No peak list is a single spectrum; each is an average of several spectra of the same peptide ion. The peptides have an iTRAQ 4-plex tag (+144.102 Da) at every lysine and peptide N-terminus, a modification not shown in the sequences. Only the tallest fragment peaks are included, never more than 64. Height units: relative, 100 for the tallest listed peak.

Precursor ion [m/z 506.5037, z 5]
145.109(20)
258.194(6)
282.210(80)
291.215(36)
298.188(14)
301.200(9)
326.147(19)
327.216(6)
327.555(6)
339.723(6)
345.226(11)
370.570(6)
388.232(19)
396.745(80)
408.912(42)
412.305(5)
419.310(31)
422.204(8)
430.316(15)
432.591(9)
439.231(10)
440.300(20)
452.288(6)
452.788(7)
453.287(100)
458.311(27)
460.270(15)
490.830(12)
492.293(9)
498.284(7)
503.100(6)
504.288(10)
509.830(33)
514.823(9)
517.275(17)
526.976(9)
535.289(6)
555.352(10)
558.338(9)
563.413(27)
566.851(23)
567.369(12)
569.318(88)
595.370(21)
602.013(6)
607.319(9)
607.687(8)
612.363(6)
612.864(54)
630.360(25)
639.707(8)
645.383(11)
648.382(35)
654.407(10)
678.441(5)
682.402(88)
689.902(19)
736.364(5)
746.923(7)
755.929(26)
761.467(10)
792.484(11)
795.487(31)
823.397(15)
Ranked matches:
#1 ISLHLKEDATNLLNDKK (0.99)
Modifications: only the fixed ones
Chemical formula: C101[13C]12H194N28[15N]4O32
Matched intensity: 67%
Stretches of unproven order: none
What each peak is:
145.109(20) (tag ion)
258.194(6) (b1)
282.210(80) (y2 2+)
291.215(36) (y1)
298.188(14) (b4 2+)
301.200(9) (?)
326.147(19) (?)
327.216(6) (b2-H2O)
327.555(6) (b6 3+)
339.723(6) (y3 2+)
345.226(11) (b2)
370.570(6) (b7 3+)
388.232(19) (y4-NH3 2+)
396.745(80) (y4 2+)
408.912(42) (b8 3+)
412.305(5) (?)
419.310(31) (?)
422.204(8) (?)
430.316(15) (a3)
432.591(9) (b9 3+)
439.231(10) (?)
440.300(20) (b3-H2O)
452.288(6) (?)
452.788(7) (?)
453.287(100) (y5 2+)
458.311(27) (b3)
460.270(15) (?)
490.830(12) (b6 2+)
492.293(9) (?)
498.284(7) (?)
503.100(6) (precursor-NH3 5+)
504.288(10) (b11 3+)
509.830(33) (y6 2+)
514.823(9) (?)
517.275(17) (int KED)
526.976(9) (?)
535.289(6) (?)
555.352(10) (b7 2+)
558.338(9) (y7-NH3 2+)
563.413(27) (y2)
566.851(23) (y7 2+)
567.369(12) (a4)
569.318(88) (?)
595.370(21) (b4)
602.013(6) (?)
607.319(9) (?)
607.687(8) (y12 3+)
612.363(6) (?)
612.864(54) (b8 2+)
630.360(25) (int LKED)
639.707(8) (?)
645.383(11) (y13 3+)
648.382(35) (b9 2+)
654.407(10) (?)
678.441(5) (y3)
682.402(88) (?)
689.902(19) (b10-H2O 2+)
736.364(5) (?)
746.923(7) (b11-H2O 2+)
755.929(26) (b11 2+)
761.467(10) (?)
792.484(11) (y4)
795.487(31) (?)
823.397(15) (?)

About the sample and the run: Species of origin: Plasmodium falciparum. Peptide fragmentation: HCD.